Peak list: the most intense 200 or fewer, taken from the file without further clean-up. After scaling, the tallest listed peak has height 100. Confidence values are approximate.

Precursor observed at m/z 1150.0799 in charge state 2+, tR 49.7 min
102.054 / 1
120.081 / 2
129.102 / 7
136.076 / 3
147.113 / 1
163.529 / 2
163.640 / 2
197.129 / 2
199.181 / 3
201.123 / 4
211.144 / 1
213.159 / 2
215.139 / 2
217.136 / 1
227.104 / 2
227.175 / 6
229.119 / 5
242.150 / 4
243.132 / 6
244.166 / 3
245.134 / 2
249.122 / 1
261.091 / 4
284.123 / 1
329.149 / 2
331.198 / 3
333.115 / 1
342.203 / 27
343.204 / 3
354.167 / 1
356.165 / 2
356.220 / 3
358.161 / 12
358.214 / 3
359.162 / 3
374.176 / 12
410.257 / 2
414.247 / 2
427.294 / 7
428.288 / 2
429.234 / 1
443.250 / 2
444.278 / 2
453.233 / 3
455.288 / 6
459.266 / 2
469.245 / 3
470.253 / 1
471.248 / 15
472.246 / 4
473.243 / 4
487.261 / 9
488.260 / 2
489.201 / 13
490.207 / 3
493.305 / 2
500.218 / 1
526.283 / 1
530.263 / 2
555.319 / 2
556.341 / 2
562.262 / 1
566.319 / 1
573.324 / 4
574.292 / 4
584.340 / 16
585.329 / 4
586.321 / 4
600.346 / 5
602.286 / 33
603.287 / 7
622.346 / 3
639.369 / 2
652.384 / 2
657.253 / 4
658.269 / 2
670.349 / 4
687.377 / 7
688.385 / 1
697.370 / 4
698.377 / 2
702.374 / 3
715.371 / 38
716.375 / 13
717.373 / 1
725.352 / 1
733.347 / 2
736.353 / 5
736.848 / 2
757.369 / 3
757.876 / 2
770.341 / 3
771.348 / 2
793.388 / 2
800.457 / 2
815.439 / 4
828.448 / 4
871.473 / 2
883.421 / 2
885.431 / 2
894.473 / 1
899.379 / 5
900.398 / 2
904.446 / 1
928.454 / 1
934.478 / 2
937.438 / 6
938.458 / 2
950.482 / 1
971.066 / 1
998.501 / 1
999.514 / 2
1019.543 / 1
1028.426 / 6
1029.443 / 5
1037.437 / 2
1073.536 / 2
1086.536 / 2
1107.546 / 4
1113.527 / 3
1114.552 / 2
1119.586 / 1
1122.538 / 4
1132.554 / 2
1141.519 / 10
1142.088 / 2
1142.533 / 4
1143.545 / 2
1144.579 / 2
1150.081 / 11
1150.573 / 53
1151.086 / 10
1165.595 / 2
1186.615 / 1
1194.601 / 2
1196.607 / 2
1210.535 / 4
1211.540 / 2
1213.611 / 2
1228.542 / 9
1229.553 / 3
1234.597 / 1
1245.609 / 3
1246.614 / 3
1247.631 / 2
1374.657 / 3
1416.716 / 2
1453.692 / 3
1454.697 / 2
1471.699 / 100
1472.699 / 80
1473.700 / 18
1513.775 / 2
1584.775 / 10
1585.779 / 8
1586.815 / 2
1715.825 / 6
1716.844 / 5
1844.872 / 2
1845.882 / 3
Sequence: ILDIEMIPEN[-17.0265]GFELEELSPK [70%]; or something else [30%]
Measured neutral mass: 2298.145 Da
Marked peaks: 147.113 = y1; 244.166 = y2; 331.198 = y3; 444.278 = y4; 573.324 = y5; 702.374 = y6; 815.439 = y7; 1245.609 = y11; 1374.657 = y12; 1471.699 = y13; 736.353 = y13++; 1584.775 = y14; 1715.825 = y15; 1844.872 = y16; 227.175 = b2; 342.203 = b3; 455.288 = b4; 584.340 = b5; 715.371 = b6; 828.448 = b7; 129.102 = y1-H2O; 555.319 = y5-H2O; 1073.536 = y9-H2O; 1453.692 = y13-H2O; 566.319 = b5-H2O; 697.370 = b6-H2O; 199.181 = a2; 427.294 = a4; 687.377 = a6; 800.457 = a7; 1150.081 = precursor++; 201.123 = internal-LS; 211.144 = internal-IP; 217.136 = internal-MI-CO; 227.104 = internal-PE; 229.119 = internal-LD; 245.134 = internal-MI; 261.091 = internal-EM; 356.165 = internal-IEM-H2O; 358.161 = internal-DIE; 374.176 = internal-IEM; 471.248 = internal-LDIE; 487.261 = internal-IEMI; 489.201 = internal-DIEM; 657.253 = internal-PEN[-17.0265]GFE; 102.054 = imm E; 120.081 = imm F; 343.204 = b3 13C; 359.162 = internal-DIE 13C; 490.207 = internal-DIEM 13C; 688.385 = a6 13C; 698.377 = b6-H2O 13C; 716.375 = b6 13C; 717.373 = b6 13C2; 736.848 = y13++ 13C; 1246.614 = y11 13C; 1454.697 = y13-H2O 13C; 1472.699 = y13 13C; 1473.700 = y13 13C2; 1585.779 = y14 13C; 1845.882 = y16 13C

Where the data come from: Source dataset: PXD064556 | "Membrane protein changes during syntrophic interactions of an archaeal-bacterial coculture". Species in the dataset: Nitratidesulfovibrio vulgaris str. Hildenborough and Methanococcus maripaludis S2. Conditions of this sample: treatment: monoculture; material: whole cells; medium: CCMA medium, anaerobic, 37 °C; time: stationary phase. Cleaved with trypsin. Instrument and fragmentation method: Orbitrap Exploris 480, HCD.